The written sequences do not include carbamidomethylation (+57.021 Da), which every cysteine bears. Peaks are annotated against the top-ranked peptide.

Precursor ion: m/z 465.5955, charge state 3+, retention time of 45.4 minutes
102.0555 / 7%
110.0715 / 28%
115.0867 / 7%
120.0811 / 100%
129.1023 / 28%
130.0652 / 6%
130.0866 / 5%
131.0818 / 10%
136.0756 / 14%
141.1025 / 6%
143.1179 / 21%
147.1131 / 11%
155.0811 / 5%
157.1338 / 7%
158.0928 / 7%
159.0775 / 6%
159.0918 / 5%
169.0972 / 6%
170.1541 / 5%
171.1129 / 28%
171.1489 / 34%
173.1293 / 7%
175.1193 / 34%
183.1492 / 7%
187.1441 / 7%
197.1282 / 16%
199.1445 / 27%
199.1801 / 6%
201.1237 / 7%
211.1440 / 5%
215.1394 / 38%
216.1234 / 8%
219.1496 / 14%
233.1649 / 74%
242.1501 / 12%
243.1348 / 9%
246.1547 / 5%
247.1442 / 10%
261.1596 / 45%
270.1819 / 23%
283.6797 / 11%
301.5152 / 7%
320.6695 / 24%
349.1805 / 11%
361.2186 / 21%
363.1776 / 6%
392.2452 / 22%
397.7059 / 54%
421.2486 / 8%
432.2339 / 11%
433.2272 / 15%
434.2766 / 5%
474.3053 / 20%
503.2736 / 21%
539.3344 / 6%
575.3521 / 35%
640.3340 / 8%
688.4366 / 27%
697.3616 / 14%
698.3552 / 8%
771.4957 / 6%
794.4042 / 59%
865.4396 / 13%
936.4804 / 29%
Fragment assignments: 175.1193 (y1), 246.1547 (y2), 432.2339 (y3), 503.2736 (y4), 640.3340 (y5), 320.6695 (y5(2+)), 697.3616 (y6), 349.1805 (y6(2+)), 794.4042 (y7), 397.7059 (y7(2+)), 865.4396 (y8), 433.2272 (y8(2+)), 936.4804 (y9), 261.1596 (b2), 158.0928 (y1-NH3), 233.1649 (a2), 141.1025 (int. AP-CO), 143.1179 (int. VA-CO), 155.0811 (int. PG), 169.0972 (int. AP), 171.1129 (int. VA), 171.1489 (int. VV-CO), 199.1445 (int. VV), 219.1496 (int. FV-CO), 242.1501 (int. VAA), 247.1442 (int. FV), 270.1819 (int. VVA), 363.1776 (int. APGH), 110.0715 (H immonium), 120.0811 (F immonium), 159.0918 (W immonium)
Sequence: LFVVAAPGHAWAR
How sure: high
Modifications: none
Chemical formula: C67H99N19O14
Calculated monoisotopic mass: 1393.7619 Da
Share of listed intensity explained: 66%
Bonds covered: 10 of 12
Taxon: Streptomyces peucetius
Measured neutral mass: 1393.765 Da
Stretches of unproven order: L1-F2

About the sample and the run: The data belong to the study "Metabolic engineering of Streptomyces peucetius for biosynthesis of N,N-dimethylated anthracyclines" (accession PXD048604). Organism: Streptomyces peucetius subsp. caesius. The proteins underwent trypsin digestion. Fragmentation: HCD; instrument: Q Exactive HF.